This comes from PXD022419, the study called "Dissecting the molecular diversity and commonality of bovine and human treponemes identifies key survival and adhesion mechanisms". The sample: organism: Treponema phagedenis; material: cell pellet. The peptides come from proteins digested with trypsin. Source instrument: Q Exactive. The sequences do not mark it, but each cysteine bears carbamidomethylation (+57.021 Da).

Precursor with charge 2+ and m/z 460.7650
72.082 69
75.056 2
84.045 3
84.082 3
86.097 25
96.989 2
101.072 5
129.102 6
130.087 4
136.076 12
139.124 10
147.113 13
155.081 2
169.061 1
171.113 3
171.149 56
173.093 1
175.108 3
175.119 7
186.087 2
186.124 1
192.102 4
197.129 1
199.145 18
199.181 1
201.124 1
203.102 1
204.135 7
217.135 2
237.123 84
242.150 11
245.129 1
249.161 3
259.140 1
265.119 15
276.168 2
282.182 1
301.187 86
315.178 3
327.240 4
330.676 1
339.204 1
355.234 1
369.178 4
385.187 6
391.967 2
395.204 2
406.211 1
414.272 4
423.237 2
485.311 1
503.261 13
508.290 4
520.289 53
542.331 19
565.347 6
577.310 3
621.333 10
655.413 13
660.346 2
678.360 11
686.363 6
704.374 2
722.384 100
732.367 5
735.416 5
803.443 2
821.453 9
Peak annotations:
immonium V: 72.082
a2: 171.149
int. TT-CO: 175.108
y1: 175.119
b2: 199.145
int. VT: 201.124
int. TT: 203.102
int. PF-CO: 217.135
int. PF: 245.129
y2-NH3: 259.140
y2: 276.168
b3-H2O: 282.182
y3-NH3: 406.211
y3: 423.237
y4-NH3: 503.261
y4: 520.289
y5: 621.333
y6-H2O: 704.374
y6: 722.384
y7-H2O: 803.443
y7: 821.453
Candidates, best first:
* VVTTPFTR	very strong
Modified residues: none; Formula: C42H69N11O12; Theoretical neutral mass: 919.5127 Da; Mass error: +3.0 ppm; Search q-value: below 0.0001; Protein match: Asparagine--tRNA ligase (asnS, A0AAE6M6Y3); Residues: 310-317; Precursor neutral mass: 919.515 Da; Order not fixed by the main ion series: none
Another precursor seems to contribute: TYIGALPGK, charge 2, m/z 460.27; its peaks: y1 147.113, y2 204.135, b2 265.119, y3 301.187, y4 414.272, y5 485.311, y6 542.331, y7 655.413